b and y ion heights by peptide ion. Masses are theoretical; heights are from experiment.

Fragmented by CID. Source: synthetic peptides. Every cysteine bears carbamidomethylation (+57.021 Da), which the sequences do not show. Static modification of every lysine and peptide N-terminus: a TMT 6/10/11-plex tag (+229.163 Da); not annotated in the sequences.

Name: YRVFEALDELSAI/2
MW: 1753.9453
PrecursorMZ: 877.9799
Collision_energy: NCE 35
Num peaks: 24
498.279 3 b(6)^2
532.298 1 y(5)
549.335 3 b(2)
554.821 6 b(7)^2
612.335 100 b(8)^2
647.325 2 y(6)
648.403 4 b(3)
676.856 58 b(9)^2
733.398 54 b(10)^2
760.409 2 y(7)
776.914 65 b(11)^2
795.471 5 b(4)
812.433 49 b(12)^2
831.446 8 y(8)
924.514 7 b(5)
960.488 1 y(9)
995.551 5 b(6)
1107.557 1 y(10)
1108.635 5 b(7)
1206.625 1 y(11)
1223.662 8 b(8)
1352.705 7 b(9)
1465.789 7 b(10)
1552.821 1 b(11)

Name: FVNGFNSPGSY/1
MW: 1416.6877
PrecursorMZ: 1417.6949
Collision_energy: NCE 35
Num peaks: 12
423.187 2 y(4)
476.307 9 b(2)
590.350 16 b(3)
647.371 14 b(4)
794.440 29 b(5)
908.483 62 b(6)
942.395 3 y(9)
995.515 100 b(7)
1041.464 2 y(10)
1092.568 3 b(8)
1149.589 11 b(9)
1236.621 37 b(10)

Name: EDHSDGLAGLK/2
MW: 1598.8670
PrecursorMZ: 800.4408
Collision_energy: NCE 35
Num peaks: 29
359.213 19 b(1)
376.276 33 y(1)
394.266 3 y(6)^2
435.693 2 b(6)^2
451.779 2 y(7)^2
474.240 74 b(2)
489.360 8 y(2)
495.295 1 y(8)^2
527.754 1 b(8)^2
546.381 23 y(3)
556.265 5 b(9)^2
563.825 2 y(9)^2
611.299 12 b(3)
612.807 2 b(10)^2
617.418 16 y(4)
621.338 3 y(10)^2
698.331 7 b(4)
730.502 8 y(5)
787.524 100 y(6)
813.358 79 b(5)
870.379 7 b(6)
902.551 9 y(7)
983.463 14 b(7)
989.583 18 y(8)
1054.500 19 b(8)
1111.522 7 b(9)
1126.642 65 y(9)
1224.606 11 b(10)
1241.669 10 y(10)

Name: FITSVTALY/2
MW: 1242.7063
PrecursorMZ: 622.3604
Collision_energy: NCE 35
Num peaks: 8
295.165 30 y(2)
366.202 3 y(3)
490.323 7 b(2)
591.370 7 b(3)
777.471 17 b(5)
878.518 10 b(6)
949.556 100 b(7)
1062.640 7 b(8)

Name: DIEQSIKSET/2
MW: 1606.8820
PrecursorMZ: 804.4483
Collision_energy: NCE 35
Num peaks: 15
345.197 22 b(1)
458.281 12 b(2)
575.811 6 y(8)^2
587.324 25 b(3)
632.353 2 y(9)^2
636.882 47 b(7)^2
680.398 26 b(8)^2
693.398 24 y(4)
715.382 18 b(4)
744.919 100 b(9)^2
893.514 18 y(6)
915.498 10 b(6)
1021.573 18 y(7)
1150.615 15 y(8)
1263.699 18 y(9)

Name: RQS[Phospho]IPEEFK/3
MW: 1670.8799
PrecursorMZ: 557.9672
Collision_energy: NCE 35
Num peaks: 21
193.639 4 b(1)^2
257.669 6 b(2)^2
326.697 2 y(3)^2
341.168 5 b(3)^2
376.276 12 y(1)
386.271 4 b(1)
397.710 6 b(4)^2
439.745 52 y(5)^2
446.236 1 b(5)^2
496.287 13 y(6)^2
510.757 14 b(6)^2
514.330 4 b(2)
523.344 22 y(2)
575.279 13 b(7)^2
643.815 1 y(8)^2
648.813 7 b(8)^2
652.387 22 y(3)
781.429 7 y(4)
794.412 11 b(4)
878.482 100 y(5)
991.566 5 y(6)

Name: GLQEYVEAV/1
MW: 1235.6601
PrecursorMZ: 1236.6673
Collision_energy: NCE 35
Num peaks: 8
400.276 4 b(2)
417.234 1 y(4)
528.334 13 b(3)
657.377 40 b(4)
820.440 66 b(5)
919.509 66 b(6)
1048.551 100 b(7)
1119.588 84 b(8)

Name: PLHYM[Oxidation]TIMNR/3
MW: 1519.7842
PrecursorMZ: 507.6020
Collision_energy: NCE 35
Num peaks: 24
175.119 21 y(1)
267.147 5 y(4)^2
289.162 40 y(2)
317.671 2 y(5)^2
327.223 5 b(1)
370.718 36 b(4)^2
391.188 5 y(6)^2
420.202 31 y(3)
440.307 100 b(2)
444.236 38 b(5)^2
472.720 40 y(7)^2
494.760 57 b(6)^2
533.286 31 y(4)
541.250 10 y(8)^2
551.302 17 b(7)^2
577.366 95 b(3)
597.792 10 y(9)^2
616.822 40 b(8)^2
634.334 64 y(5)
673.844 50 b(9)^2
740.429 10 b(4)
781.370 21 y(6)
944.433 7 y(7)
1081.492 5 y(8)

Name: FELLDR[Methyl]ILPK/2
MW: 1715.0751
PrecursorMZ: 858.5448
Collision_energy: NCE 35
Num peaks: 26
376.276 17 y(1)
377.239 10 b(1)
435.310 73 y(5)^2
473.328 100 y(2)
492.824 1 y(6)^2
506.281 24 b(2)
509.300 4 b(6)^2
549.366 1 y(7)^2
565.842 4 b(7)^2
586.413 16 y(3)
605.908 26 y(8)^2
619.365 14 b(3)
622.384 9 b(8)^2
670.911 10 b(9)^2
699.497 18 y(4)
732.449 13 b(4)
847.476 66 b(5)
869.613 68 y(5)
984.640 8 y(6)
1017.593 10 b(6)
1097.724 6 y(7)
1130.677 11 b(7)
1210.808 11 y(8)
1243.761 74 b(8)
1339.851 8 y(9)
1340.814 6 b(9)